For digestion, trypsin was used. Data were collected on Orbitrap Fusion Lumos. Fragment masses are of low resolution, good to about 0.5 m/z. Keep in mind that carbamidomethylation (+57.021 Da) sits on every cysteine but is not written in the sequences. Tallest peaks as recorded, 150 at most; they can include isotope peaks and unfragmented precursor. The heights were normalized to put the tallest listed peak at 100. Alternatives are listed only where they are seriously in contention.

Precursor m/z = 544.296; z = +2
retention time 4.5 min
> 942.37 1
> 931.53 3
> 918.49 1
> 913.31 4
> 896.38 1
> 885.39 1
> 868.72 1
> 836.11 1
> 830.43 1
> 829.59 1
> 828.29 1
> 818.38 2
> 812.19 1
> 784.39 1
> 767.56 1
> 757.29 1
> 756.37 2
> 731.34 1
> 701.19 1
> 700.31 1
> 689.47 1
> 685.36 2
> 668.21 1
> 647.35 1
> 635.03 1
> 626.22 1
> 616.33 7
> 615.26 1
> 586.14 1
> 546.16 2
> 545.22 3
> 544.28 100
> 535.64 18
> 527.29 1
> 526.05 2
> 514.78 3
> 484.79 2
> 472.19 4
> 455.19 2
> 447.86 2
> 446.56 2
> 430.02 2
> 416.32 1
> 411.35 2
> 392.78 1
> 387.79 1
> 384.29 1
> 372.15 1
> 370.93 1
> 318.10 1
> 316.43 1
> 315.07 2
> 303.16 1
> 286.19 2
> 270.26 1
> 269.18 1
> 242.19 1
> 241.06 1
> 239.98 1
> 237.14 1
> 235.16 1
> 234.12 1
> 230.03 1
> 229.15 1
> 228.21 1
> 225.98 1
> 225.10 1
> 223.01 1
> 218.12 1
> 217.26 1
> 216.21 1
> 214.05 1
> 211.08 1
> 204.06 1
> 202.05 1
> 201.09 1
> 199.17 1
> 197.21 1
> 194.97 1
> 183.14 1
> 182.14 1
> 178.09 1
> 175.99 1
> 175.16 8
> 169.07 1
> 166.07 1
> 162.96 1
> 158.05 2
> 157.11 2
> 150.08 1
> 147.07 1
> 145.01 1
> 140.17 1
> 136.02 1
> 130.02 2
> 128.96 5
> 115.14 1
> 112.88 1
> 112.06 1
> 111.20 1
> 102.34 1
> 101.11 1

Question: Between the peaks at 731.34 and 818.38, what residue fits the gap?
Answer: Observed difference: 87.04. Matching residue: serine (S). Residue mass: 87.03.

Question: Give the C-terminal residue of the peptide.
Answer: R, that is, arginine.

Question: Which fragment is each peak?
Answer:
175.16: y1
616.33: y5
731.34: y6
818.38: y7
931.53: y8
472.19: b4
685.36: b6
784.39: b7
913.31: b8
157.11: y1-18
455.19: b4-17
896.38: b8-17
128.96: a1
535.64: p-18^2+

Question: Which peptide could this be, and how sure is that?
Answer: RLSDVNVER - high